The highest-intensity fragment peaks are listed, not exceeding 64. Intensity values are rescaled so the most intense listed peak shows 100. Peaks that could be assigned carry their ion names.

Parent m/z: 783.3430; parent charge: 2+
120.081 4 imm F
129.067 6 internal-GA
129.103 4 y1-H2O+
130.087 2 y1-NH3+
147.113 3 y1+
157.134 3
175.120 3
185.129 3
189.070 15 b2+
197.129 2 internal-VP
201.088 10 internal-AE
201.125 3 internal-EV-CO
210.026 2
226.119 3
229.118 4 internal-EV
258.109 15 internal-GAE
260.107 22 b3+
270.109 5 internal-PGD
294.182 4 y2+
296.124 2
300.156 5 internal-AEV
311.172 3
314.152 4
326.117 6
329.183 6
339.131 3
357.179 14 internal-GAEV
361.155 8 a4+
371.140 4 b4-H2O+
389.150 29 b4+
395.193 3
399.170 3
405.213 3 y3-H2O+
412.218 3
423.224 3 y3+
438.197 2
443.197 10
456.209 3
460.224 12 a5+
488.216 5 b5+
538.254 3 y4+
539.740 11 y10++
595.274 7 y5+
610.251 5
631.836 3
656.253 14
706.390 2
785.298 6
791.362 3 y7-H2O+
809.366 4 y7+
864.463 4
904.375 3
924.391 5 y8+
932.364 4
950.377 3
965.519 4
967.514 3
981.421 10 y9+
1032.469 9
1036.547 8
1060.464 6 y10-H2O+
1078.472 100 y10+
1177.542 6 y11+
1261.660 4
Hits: {"MGAEVPGDS(+27.99)VGDEFK": "fairly high, 90%"}
Calculated monoisotopic mass: 1564.6715 Da
Precursor mass error: -0.1 ppm
Matched intensity: 71%
Bond coverage: 12 of 14
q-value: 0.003
Protein match: 40S ribosomal protein S6 (FUG_LOCUS541992, A0A4U9F5B6)
Position in protein: 32-46
Neutral mass: 1564.671 Da
Stretches of unproven order: M1-G2, S9-V10

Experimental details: Source species: Fusarium graminearum. Protein digestion was performed with trypsin. The mass spectrometer was Q Exactive.